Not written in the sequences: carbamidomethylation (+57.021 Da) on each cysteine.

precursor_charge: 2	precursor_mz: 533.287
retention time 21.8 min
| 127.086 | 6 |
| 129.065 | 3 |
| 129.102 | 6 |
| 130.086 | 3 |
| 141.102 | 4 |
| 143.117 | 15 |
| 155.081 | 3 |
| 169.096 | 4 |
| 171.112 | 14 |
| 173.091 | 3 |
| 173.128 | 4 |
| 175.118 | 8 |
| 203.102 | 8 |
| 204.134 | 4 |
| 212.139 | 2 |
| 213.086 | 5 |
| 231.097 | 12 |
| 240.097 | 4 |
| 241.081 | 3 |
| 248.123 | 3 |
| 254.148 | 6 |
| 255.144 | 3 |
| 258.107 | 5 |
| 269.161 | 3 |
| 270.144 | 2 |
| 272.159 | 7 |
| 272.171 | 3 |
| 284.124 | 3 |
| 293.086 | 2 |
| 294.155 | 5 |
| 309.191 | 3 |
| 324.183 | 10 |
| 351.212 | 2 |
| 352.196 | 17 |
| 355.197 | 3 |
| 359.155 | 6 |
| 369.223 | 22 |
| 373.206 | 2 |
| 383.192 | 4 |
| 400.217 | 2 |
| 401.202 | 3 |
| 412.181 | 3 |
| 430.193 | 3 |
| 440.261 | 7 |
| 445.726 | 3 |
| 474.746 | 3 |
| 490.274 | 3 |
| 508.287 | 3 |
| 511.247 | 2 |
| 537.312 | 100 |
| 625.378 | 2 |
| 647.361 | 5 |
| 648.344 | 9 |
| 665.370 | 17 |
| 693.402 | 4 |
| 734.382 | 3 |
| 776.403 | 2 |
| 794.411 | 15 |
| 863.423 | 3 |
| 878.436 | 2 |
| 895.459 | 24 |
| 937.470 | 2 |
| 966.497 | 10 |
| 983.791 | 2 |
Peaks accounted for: y1 = 175.118, y2 = 272.171, y3 = 369.223, y4 = 440.261, y5 = 537.312, y5^2 = 269.161, y6 = 665.370, y8 = 895.459, y9 = 966.497, b2 = 171.112, b3 = 272.159, b4 = 401.202, y2-NH3 = 255.144, y3-H2O = 351.212, y3-NH3 = 352.196, y6-NH3 = 648.344, y8-NH3 = 878.436, y9-H2O^2 = 474.746, b3-H2O = 254.148, b4-H2O = 383.192, b5-H2O = 511.247, a2 = 143.117, a4 = 373.206, internal PA-CO = 141.102, internal AT-H2O = 155.081, internal PA = 169.096, internal AT = 173.091, internal TE-CO = 203.102, internal TE-H2O = 213.086, internal TE = 231.097, internal EQ-H2O = 240.097, internal EQ = 258.107, internal TEQ = 359.155, internal ATEQ = 430.193
Assignment: VATEQPAPPR, very strong
Formula: C46H76N14O15 | Monoisotopic mass: 1064.5615 Da | Intensity explained: 75% | Source protein: Titin (TTN, Q8WZ42) | Taxon: Homo sapiens

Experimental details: This sample is of Homo sapiens origin. Sample details: clinical group: histologically normal; time: adult; material: heart; extract: basic reversed-phase peptide fractionation; method: basic reversed-phase fractionation, LTQ Orbitrap Elite; fraction: 06. The fragments were produced by HCD.